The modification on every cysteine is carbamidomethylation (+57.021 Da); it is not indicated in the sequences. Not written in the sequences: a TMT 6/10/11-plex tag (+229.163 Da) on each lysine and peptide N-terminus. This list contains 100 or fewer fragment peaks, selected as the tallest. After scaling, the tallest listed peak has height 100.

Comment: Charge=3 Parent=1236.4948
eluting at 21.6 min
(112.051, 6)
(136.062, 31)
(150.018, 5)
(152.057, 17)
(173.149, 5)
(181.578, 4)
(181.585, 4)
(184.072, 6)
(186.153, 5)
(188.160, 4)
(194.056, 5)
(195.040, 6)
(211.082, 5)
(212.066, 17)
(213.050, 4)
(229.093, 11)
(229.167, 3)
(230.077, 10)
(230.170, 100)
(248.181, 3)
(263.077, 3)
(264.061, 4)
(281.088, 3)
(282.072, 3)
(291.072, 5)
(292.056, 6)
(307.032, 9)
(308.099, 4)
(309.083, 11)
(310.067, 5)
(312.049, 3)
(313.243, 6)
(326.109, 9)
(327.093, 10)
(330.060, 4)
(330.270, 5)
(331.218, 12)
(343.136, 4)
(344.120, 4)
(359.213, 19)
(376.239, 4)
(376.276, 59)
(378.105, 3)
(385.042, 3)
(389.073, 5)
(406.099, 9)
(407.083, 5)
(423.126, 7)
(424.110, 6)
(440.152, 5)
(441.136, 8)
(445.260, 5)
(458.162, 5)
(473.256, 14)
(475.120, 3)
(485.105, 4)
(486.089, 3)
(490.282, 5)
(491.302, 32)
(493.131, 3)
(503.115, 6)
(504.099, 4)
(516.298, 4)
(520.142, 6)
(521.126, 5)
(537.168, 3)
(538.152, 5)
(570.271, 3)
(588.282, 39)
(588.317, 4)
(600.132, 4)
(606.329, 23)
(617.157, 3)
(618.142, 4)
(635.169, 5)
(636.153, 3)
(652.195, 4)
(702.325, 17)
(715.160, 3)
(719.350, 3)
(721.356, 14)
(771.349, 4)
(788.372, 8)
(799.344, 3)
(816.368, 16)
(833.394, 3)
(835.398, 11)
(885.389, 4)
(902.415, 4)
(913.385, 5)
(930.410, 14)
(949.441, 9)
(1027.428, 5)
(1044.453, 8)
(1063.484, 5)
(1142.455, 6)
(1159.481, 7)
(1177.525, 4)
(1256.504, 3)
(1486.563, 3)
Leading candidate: ENDNNNNDNNDNNNNDNNNDNNNNDDDK (prob. 99%)
Molecular formula: C131[13C]8H209N49[15N]2O69 | Calculated mass: 3706.4622 Da | Matched intensity: 54% | Bonds covered: 16 of 27 | Source protein: CRAL/TRIO domain-containing protein, putative (PF3D7_0920700, Q8I2U6) | Position in protein: 273-300 | Species: Plasmodium falciparum | Observed mass: 3706.463 Da
Ions assigned:
- 230.170: cleaved tag
- 376.276: y1
- 588.282: b3
- 491.302: y2
- 606.329: y3
- 359.213: b1
- 702.325: b4
- 816.368: b5
- 473.256: b2
- 930.410: b6
- 721.356: y4
- 331.218: a1
- 835.398: y5
- 949.441: y6
- 788.372: a5
- 1044.453: b7
- 1159.481: b8
- 1142.455: b8-NH3
- 1027.428: b7-NH3
- 1063.484: y7
- 913.385: b6-NH3
- 445.260: a2
- 458.162: internal NDNN
- 343.136: internal NNN
- 902.415: a6
- 344.120: internal NDN
- 588.317: y3-H2O
- 1177.525: y8
- 570.271: b3-H2O
- 799.344: b5-NH3
- 1256.504: b9-NH3

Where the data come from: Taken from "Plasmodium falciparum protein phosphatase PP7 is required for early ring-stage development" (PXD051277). Origin (species): Plasmodium falciparum 3D7. Experimental condition: strain: 3D7 DiCre PP7-HA:loxP; material: schizonts (saponin-lysed parasite pellet); medium: RPMI 1640 with Albumax II in human erythrocytes; extract: SMOAC phosphopeptide enrichment, basic reversed-phase fractionation; tmt channels: vehicle (DMSO) vs rapamycin-induced PP7 disruption, 5 each; fraction: fraction 4. Digested with trypsin. Instrument used: Orbitrap Eclipse. Fragmentation used: HCD.